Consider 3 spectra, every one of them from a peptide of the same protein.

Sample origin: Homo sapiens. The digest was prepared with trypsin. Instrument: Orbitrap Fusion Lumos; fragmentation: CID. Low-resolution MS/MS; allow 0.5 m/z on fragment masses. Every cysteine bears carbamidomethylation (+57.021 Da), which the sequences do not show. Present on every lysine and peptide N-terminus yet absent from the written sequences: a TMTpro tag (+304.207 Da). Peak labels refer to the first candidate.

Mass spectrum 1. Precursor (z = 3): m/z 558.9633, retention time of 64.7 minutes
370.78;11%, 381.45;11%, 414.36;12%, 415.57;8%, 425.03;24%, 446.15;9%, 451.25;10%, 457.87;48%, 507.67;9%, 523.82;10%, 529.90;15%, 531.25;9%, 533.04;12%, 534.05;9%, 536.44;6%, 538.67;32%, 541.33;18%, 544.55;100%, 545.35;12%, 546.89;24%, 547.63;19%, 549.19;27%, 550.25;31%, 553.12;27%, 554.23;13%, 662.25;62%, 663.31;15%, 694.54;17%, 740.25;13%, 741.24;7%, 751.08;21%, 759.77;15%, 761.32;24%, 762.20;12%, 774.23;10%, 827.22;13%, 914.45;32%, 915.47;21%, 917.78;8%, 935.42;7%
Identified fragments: 554.23 is y4, 740.25 is y5 +W, 370.78 is y5^2, 827.22 is y6 +S, 414.36 is y6^2, 914.45 is y7 +S, 457.87 is y7^2, 507.67 is y8^2 +V, 549.19 is b2 +ED, 662.25 is b3 +L, 761.32 is b4 +V, 935.42 is b6 +SS, 694.54 is b9^2 +WEH, 751.08 is b10^2 +I, 531.25 is b2-H2O, 425.03 is y3 or b5^2, 553.12 is p-H2O^3, 663.31 is b3 M+1, 741.24 is y5 M+1, 762.20 is b4 M+1, 915.47 is y7 M+1
Interpretation: EDLVSSWEHIR (prob. 99%)

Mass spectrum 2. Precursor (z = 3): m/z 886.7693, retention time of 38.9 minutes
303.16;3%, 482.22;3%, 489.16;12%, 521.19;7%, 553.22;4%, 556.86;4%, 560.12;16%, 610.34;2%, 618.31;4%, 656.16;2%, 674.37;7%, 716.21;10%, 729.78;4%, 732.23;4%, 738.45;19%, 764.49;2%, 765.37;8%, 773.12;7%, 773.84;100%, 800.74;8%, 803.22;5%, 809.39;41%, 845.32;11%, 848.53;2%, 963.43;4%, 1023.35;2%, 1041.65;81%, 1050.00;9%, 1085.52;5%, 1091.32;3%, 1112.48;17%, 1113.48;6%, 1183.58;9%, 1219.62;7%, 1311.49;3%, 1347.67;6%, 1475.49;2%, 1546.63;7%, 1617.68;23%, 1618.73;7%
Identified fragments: 303.16 is y2 +QR, 489.16 is y4 +GE, 560.12 is y5 +A, 716.21 is y7 +GV, 845.32 is y8 +E, 1041.65 is y10 +PV, 521.19 is y10^2, 1112.48 is y11 +A, 556.86 is y11^2, 1183.58 is y12 +A, 1311.49 is y13 +Q, 656.16 is y13^2, 848.53 is y16^2 +QQQ, 618.31 is b3 +NQA, 732.23 is b4 +N, 803.22 is b5 +A, 963.43 is b6 +C, 1091.32 is b7 +Q, 1219.62 is b8 +Q, 1347.67 is b9 +Q, 1475.49 is b10 +Q, 738.45 is b10^2, 1546.63 is b11 +A, 773.84 is b11^2, 1617.68 is b12 +A, 809.39 is b12^2, 1050.00 is b17^2, 1085.52 is b18^2 +A, 1023.35 is y10-H2O, 800.74 is b12-H2O^2 or b12-NH3^2, 1113.48 is y11 M+1, 1618.73 is b12 M+1
Interpretation: NQANACQQQQAAPVEGVAGEQR (prob. 99%)

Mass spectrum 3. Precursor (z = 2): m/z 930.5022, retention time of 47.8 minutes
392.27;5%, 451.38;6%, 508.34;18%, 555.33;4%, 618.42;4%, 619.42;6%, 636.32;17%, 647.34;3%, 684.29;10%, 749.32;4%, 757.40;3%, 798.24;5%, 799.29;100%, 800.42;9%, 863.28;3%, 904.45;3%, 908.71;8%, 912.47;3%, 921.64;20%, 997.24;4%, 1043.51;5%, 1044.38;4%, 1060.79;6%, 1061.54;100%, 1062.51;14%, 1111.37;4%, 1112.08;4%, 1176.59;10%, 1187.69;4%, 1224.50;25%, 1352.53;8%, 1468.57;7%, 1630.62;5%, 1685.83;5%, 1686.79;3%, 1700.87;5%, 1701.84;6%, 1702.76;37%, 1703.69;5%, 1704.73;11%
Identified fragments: 451.38 is y1 +K, 508.34 is y2 +G, 636.32 is y3 +Q, 749.32 is y4 +I, 1061.54 is y7 +PTN, 1176.59 is y8 +D, 1468.57 is y10 +YE, 392.27 is b1 +S, 555.33 is b2 +Y, 684.29 is b3 +E, 799.29 is b4 +D, 1111.37 is b7 +PTN, 1224.50 is b8 +I, 1352.53 is b9 +Q, 618.42 is y3-H2O, 619.42 is y3-NH3, 1043.51 is y7-H2O, 921.64 is p-H2O^2, 800.42 is b4 M+1, 1062.51 is y7 M+1
Interpretation: SYEDPTNIQGK (prob. 99%)

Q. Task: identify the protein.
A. Spectrin alpha chain, erythrocytic 1 (SPTA1, P02549).